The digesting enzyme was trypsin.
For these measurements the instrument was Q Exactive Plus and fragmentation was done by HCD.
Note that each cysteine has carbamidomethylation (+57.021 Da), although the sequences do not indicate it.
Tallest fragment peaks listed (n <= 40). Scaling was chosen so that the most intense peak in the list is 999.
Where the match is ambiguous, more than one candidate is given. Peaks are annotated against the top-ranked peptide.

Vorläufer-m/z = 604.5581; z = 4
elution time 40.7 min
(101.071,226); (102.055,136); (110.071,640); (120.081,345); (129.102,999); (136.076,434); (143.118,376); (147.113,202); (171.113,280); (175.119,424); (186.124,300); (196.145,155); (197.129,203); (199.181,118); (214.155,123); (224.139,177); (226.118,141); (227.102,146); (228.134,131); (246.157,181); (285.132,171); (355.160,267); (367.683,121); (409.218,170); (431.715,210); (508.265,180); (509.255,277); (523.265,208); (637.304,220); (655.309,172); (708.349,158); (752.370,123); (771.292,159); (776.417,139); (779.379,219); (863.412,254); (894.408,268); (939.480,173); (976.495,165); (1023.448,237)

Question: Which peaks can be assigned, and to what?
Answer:
ion	m/z
a1	101.071
E immonium	102.055
H immonium	110.071
F immonium	120.081
Y immonium	136.076
y1	175.119
int. GK	186.124
a2	214.155
b2-H2O	224.139
int. PE	227.102
y2	246.157
int. FH	285.132
int. PEQ	355.160
b6-H2O++	367.683
y3	409.218
b7-H2O++	431.715
b4-H2O	508.265
b4-NH3	509.255
y4	523.265
y5	637.304
y12++	655.309
y6	708.349
b6	752.370
y7	779.379
b7-NH3	863.412
y8	894.408
b8-NH3	976.495
y9	1023.448

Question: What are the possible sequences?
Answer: QLFHPEQLITGKEDAANNYAR - high, 99%